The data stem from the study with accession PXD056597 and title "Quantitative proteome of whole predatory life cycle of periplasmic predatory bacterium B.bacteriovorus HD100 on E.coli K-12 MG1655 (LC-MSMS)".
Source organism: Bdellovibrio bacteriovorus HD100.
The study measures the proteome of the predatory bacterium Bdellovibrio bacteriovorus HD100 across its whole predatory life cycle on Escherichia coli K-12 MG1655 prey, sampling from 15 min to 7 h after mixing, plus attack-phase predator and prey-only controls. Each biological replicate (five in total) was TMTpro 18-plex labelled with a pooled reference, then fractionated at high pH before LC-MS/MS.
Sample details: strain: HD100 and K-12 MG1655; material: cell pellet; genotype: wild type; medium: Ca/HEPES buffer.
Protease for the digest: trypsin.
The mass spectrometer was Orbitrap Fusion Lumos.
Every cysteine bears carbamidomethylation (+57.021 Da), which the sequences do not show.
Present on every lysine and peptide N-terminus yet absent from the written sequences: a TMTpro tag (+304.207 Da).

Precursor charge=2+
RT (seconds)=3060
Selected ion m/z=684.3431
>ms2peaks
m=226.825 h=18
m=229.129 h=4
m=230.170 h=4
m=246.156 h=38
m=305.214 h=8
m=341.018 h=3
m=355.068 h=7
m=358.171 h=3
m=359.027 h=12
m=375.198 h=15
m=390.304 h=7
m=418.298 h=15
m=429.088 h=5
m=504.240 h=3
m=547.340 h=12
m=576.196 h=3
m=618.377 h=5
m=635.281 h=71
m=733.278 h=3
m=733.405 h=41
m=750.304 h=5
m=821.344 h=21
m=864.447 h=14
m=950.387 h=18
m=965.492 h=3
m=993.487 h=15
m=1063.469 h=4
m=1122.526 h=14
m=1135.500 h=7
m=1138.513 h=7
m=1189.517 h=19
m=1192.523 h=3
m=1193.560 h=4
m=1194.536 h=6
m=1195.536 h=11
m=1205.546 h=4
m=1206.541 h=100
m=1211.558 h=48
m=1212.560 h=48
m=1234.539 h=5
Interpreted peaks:
- y2, 246.156
- y3, 375.198
- y4, 504.240
- y5, 635.281
- y6, 750.304
- y7, 821.344
- y8, 950.387
- b1, 418.298
- b2, 547.340
- b3, 618.377
- b4, 733.405
- b5, 864.447
- b6, 993.487
- b7, 1122.526
- b8, 1193.560
- y2-NH3, 229.129
- y3-NH3, 358.171
- y6-NH3, 733.278
- a1, 390.304
- a6, 965.492
- intact tag, 305.214
Proposed peptide: IEADMEEAR
Confidence: 0.99
PTMs: only the fixed ones; Molecular formula: C50[13C]7H95N13[15N]2O21S; Calculated mass: 1366.6723 Da; Precursor mass error: -0.5 ppm; Protein: Disulfide interchange protein (Bd0789, Q6MPQ8); Residues: 214-222; Species: Bdellovibrio bacteriovorus; Order not fixed by the main ion series: none